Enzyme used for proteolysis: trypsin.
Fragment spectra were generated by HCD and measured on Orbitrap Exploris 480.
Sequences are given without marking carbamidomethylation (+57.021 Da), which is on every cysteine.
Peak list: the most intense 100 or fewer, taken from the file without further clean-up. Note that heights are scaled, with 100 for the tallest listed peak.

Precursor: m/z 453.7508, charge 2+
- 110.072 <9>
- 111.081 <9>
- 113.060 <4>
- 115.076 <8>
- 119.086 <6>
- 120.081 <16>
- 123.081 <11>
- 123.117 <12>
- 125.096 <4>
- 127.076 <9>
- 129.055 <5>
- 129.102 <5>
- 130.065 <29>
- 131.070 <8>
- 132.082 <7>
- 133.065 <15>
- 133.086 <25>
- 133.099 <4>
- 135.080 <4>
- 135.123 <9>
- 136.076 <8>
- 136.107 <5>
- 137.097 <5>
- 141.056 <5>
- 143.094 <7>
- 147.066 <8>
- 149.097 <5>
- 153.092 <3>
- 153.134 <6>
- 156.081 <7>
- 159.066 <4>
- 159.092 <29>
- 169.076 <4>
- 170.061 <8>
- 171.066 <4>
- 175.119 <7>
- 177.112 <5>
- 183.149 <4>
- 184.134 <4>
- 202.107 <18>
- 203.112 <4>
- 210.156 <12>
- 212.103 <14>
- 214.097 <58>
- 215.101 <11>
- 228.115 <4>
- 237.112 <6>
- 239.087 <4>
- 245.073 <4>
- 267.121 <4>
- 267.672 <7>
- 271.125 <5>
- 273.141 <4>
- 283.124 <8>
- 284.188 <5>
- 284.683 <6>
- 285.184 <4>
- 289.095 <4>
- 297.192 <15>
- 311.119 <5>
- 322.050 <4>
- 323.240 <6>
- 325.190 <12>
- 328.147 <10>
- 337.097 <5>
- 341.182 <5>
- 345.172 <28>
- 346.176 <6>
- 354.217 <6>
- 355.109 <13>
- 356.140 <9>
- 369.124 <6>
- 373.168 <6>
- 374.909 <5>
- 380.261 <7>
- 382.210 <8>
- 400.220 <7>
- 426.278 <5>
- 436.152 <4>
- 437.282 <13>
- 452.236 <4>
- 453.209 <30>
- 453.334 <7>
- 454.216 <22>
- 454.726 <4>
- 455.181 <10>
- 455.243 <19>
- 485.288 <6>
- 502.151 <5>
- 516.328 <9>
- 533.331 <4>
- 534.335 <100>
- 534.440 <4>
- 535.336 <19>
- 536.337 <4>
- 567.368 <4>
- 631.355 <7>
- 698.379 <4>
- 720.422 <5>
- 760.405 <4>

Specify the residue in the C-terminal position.
Lysine, written K.

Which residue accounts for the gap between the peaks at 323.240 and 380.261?
Here the gap is 57.021, a match for glycine (G) with its residue mass of 57.021.

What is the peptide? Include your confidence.
WWPGGLGK[Label:13C(6)]
Estimated probability: 0.99
Alternative assignments: none

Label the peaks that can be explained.
m/z 135.123: y1-H2O
m/z 136.107: y1-NH3
m/z 153.134: y1
m/z 159.092: imm(W)
m/z 210.156: y2
m/z 212.103: int PGG
m/z 267.672: y6++
m/z 323.240: y3
m/z 325.190: int PGGL
m/z 345.172: a2
m/z 346.176: a2 isotope
m/z 373.168: b2
m/z 380.261: y4
m/z 382.210: int PGGLG
m/z 437.282: y5
m/z 534.335: y6
m/z 535.336: y6 isotope
m/z 536.337: y6 2nd isotope
m/z 720.422: y7